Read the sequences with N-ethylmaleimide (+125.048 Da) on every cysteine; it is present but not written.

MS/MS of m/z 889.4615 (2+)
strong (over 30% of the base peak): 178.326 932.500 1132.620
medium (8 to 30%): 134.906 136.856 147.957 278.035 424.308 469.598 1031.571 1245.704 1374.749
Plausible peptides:
* SASTGEITVTNDGATILK | 90%
Modifications: none | Molecular formula: C74H128N20O30 | Monoisotopic mass: 1776.9105 Da | Backbone bonds with an ion: 5 of 17 | Precursor neutral mass: 1776.908 Da | Termini: one end was not made by the enzyme | Residues whose order the peaks leave open: S1-G5, T10-K18
Assigned peaks:
ion	m/z
y9+	932.500
y10+	1031.571
y11+	1132.620
y12+	1245.704
y13+	1374.749

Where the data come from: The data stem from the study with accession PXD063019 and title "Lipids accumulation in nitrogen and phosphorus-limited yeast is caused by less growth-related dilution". Species listed for the study: Yarrowia lipolytica and Rhodotorula toruloides. Sample details: strain: IFO0880; material: cells; method: label-free data-dependent acquisition, Orbitrap Fusion Lumos. Enzyme: trypsin. The method of fragmentation was HCD.